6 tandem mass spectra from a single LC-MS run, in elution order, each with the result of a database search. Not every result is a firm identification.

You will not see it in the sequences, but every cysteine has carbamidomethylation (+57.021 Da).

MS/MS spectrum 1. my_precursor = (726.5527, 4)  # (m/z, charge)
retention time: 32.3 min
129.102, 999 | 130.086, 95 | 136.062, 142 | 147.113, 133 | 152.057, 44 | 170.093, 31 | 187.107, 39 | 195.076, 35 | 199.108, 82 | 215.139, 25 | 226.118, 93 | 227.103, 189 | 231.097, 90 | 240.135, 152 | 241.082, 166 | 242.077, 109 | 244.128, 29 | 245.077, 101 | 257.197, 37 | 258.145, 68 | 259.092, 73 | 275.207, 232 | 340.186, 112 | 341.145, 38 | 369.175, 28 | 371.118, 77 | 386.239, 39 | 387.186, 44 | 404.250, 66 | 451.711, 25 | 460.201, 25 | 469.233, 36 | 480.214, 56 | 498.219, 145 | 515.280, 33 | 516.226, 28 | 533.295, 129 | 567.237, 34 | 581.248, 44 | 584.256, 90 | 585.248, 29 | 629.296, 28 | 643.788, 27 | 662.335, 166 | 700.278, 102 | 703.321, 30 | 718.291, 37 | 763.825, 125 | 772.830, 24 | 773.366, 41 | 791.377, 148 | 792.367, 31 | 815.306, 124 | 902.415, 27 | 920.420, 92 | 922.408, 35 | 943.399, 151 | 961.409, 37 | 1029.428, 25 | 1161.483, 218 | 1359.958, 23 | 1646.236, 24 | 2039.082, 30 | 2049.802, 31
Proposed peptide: EEKESDDKPEIEDVGS[+79.9663]DEEEEEKK as its M+1 isotope
Probability: 0.99
Alternative assignments: none found
Explained intensity: 79%
Ions assigned: 129.102 y1-H2O, 275.207 y2, 1161.483 y10-H3PO4, 227.103 internal PE, 662.335 y5, 241.082 b2-H2O, 943.399 b8-H2O, 791.377 y6, 498.219 b4-H2O, 147.113 y1, 533.295 y4, 763.825 b13-H2O(2+), 815.306 b7-H2O, 340.186 internal PEI, 700.278 b6-H2O, 245.077 internal ED, 130.086 y1-NH3, 920.420 y7, 231.097 a2, 584.256 internal PEIED, 199.108 internal PE-CO, 259.092 b2, 258.145 y4-H2O(2+), 404.250 y3, 387.186 b3, 581.248 y10-H3PO4(2+), 773.366 y6-H2O, 386.239 y3-H2O, 961.409 b8, 257.197 y2-H2O, 718.291 b6, 922.408 y16-H3PO4(2+), 515.280 y4-H2O, 585.248 b5-H2O, 244.128 internal DK, 516.226 b4, 369.175 b3-H2O, 902.415 y7-H2O, 460.201 internal KESD, 451.711 y7-H2O(2+), 772.830 b13(2+)

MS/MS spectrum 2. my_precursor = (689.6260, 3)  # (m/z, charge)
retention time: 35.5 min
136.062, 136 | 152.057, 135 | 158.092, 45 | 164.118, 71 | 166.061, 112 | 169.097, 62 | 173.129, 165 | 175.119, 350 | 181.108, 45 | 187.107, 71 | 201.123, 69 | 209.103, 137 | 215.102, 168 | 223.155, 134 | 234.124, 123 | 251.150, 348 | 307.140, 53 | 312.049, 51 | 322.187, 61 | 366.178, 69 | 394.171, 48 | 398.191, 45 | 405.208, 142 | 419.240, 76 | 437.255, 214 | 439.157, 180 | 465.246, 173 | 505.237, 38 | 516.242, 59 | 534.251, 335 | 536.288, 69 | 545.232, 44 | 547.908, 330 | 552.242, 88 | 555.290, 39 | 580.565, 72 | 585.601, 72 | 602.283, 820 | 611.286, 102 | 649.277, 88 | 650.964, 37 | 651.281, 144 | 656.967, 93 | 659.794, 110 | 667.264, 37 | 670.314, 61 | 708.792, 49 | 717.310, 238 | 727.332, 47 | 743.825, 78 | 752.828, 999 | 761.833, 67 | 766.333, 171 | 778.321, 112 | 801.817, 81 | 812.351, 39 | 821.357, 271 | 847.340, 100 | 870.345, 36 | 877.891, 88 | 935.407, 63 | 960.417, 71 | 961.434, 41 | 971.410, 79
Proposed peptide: VDLHADDSRIS[+79.9663]EDETER
Probability: 0.95
Alternative assignments: none found
Explained intensity: 67%
Ions assigned: 752.828 y13-H3PO4(2+), 602.283 y10-H3PO4(2+), 175.119 y1, 251.150 internal LH, 534.251 y4, 821.357 y14-H3PO4(2+), 717.310 y12-H3PO4(2+), 439.157 internal HADD, 465.246 b4, 766.333 b7, 215.102 b2, 405.208 y3, 209.103 internal HA, 223.155 internal LH-CO, 778.321 y6, 659.794 y11-H3PO4(2+), 847.340 y7-H3PO4, 656.967 prec-H3PO4(3+), 649.277 y5, 801.817 y13(2+), 580.565 y14(3+), 187.107 a2, 366.178 internal DLH, 536.288 b5, 935.407 y16-H3PO4(2+), 322.187 internal LHA, 516.242 y4-H2O, 708.792 y11(2+), 158.092 y1-NH3, 181.108 internal HA-CO, 505.237 b9(2+), 870.345 y14(2+)

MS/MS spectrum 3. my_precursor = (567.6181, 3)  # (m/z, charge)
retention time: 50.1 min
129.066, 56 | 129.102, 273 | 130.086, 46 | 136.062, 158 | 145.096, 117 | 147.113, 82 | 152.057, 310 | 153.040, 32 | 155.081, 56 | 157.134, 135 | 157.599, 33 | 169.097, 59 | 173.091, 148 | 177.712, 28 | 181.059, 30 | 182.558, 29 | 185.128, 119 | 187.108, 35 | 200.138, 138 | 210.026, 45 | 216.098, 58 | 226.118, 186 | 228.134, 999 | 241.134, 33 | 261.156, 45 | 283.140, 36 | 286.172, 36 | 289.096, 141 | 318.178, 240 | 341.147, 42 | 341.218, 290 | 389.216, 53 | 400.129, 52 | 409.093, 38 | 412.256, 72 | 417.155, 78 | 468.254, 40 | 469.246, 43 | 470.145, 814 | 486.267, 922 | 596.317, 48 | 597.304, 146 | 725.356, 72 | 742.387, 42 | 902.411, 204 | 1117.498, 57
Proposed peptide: [+43.0058]-ALLATASQCQQPAGNK
Probability: 0.85
Alternative assignments: none of these (0.15)
Explained intensity: 73%
Ions assigned: 228.134 b2, 486.267 y5, 341.218 b3, 129.102 y1-H2O, 318.178 y3, 902.411 y8, 226.118 internal QP, 173.091 internal AT, 597.304 y6-NH3, 289.096 internal QC, 200.138 a2, 157.134 internal LA-CO, 185.128 internal LA, 145.096 internal AT-CO, 147.113 y1, 417.155 internal QCQ, 725.356 y7-NH3, 412.256 b4, 169.097 internal PA, 216.098 internal SQ, 1117.498 y10, 129.066 internal AG, 155.081 internal AT-H2O, 389.216 y4, 130.086 y1-NH3, 261.156 y2, 469.246 y5-NH3, 742.387 y7

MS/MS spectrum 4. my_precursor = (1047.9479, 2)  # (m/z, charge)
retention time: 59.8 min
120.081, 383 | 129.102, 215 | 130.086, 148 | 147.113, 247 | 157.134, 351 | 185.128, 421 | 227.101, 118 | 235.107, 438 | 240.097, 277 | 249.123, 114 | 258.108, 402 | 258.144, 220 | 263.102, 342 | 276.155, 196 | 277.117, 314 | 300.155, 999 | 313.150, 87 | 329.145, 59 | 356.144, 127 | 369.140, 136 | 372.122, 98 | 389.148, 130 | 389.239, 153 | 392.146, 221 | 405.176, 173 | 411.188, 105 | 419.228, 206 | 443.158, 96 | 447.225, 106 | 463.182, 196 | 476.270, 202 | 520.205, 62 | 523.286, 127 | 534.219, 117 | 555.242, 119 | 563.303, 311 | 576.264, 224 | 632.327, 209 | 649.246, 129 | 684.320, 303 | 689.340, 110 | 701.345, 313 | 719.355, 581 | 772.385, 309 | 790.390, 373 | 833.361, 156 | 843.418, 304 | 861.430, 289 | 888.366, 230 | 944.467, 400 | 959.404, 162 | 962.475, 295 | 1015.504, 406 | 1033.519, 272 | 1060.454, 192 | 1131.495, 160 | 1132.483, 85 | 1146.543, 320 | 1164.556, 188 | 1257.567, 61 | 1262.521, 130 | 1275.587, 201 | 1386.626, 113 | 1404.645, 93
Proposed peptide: ALDFEQEMATAASS[+79.9663]SSLEK
Probability: 0.90
Alternative assignments: none found
Explained intensity: 70%
Ions assigned: 300.155 b3, 719.355 y7-H3PO4, 235.107 internal DF-CO, 185.128 b2, 258.108 internal EQ, 120.081 imm(F), 790.390 y8-H3PO4, 157.134 a2, 263.102 internal DF, 277.117 internal FE, 563.303 y5, 962.475 y10-H3PO4, 861.430 y9-H3PO4, 240.097 internal EQ-H2O, 1033.519 y11-H3PO4, 147.113 y1, 888.366 y8, 576.264 b5, 392.146 internal DFE, 258.144 y2-H2O, 129.102 y1-H2O, 632.327 y6-H3PO4, 419.228 a4, 476.270 y4, 276.155 y2, 1060.454 y10, 1164.556 y12-H3PO4, 405.176 internal FEQ, 959.404 y9, 1131.495 y11, 833.361 b7, 389.239 y3, 130.086 y1-NH3, 1262.521 y12, 389.148 internal QEM, 534.219 internal FEQE, 249.123 internal FE-CO, 447.225 b4, 520.205 internal DFEQ

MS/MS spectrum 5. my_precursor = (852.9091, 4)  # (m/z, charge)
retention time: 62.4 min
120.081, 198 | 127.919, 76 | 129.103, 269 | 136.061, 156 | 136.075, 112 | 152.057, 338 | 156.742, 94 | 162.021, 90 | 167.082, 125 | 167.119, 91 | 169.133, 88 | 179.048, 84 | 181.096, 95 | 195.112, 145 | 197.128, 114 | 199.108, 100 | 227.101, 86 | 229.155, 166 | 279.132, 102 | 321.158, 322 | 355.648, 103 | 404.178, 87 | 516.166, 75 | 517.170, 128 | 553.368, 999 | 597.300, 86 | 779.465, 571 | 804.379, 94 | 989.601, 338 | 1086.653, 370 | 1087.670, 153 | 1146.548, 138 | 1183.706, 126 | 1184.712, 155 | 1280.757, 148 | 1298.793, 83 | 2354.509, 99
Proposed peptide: YSVHSIDTAATSTT[+79.9663]PPGS[+79.9663]PPPPPPLPEPPVLK as its M+1 isotope
Probability: 0.20
Alternative assignments: YSVHSIDTAATS[+79.9663]TTPPGS[+79.9663]PPPPPPLPEPPVLK as its M+1 isotope (0.10); none of these (0.70)
These differ only in where the modification sits.
Ions assigned (best match): 553.368 y5, 779.465 y7, 1086.653 y10, 989.601 y9, 129.103 y1-H2O, 1184.712 y11+i, 1280.757 y12, 195.112 internal PP, 1146.548 b11, 1183.706 y11, 197.128 internal PV, 136.075 imm(Y), 199.108 internal PE-CO, 167.119 internal PP-CO, 169.133 internal PV-CO, 227.101 internal PE

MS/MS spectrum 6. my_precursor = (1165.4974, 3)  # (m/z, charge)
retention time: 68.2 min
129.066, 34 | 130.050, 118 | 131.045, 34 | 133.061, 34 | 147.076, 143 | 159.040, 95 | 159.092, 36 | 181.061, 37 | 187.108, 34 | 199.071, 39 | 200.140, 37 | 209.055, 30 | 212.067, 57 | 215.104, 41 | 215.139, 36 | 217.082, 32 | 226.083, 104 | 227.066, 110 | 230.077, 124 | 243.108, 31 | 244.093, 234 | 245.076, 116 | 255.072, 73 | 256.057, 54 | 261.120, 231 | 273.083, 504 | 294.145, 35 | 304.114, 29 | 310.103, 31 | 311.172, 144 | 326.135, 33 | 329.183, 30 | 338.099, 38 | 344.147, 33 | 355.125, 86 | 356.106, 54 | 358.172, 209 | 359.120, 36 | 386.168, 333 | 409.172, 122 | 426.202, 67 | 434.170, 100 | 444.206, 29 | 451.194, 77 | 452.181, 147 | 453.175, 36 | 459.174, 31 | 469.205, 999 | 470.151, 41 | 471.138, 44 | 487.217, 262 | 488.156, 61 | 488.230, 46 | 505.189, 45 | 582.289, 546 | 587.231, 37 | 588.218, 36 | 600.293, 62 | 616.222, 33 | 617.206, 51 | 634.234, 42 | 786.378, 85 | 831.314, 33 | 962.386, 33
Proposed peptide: [+43.0058]-DNLTLWTSDMQGDGEEQNKEALQDVEDENQ
Probability: 0.40
Alternative assignments: none of these (0.60)
Ions assigned: 469.205 b4-H2O, 582.289 b5-H2O, 273.083 b2, 386.168 b3, 487.217 b4, 244.093 y2-NH3, 261.120 y2, 358.172 a3, 311.172 internal NLT-H2O, 147.076 y1, 230.077 internal GDG, 130.050 y1-NH3, 245.076 internal ED, 227.066 internal ED-H2O, 159.040 b1, 786.378 b6, 255.072 b2-H2O, 256.057 b2-NH3, 617.206 y5-NH3, 505.189 y4, 634.234 y5, 215.104 internal DV, 159.092 imm(W), 215.139 internal LT, 359.120 internal DEN, 131.045 a1, 129.066 y1-H2O, 187.108 internal DV-CO, 616.222 y5-H2O, 326.135 internal DVE-H2O, 344.147 internal DVE, 217.082 internal ED-CO, 459.174 internal DVED, 243.108 y2-H2O, 329.183 internal NLT, 304.114 internal TSD

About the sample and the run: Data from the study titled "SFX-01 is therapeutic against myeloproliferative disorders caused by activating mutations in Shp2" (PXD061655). Organism(s): Mus musculus. The sample: material: CD11b+ myeloid bone marrow cells; genotype: Ptpn11 D61G heterozygous; time: 2 h; medium: serum-free medium; extract: TiO2-enriched phosphopeptides. Proteins were subjected to digestion with trypsin. The data come from Q Exactive.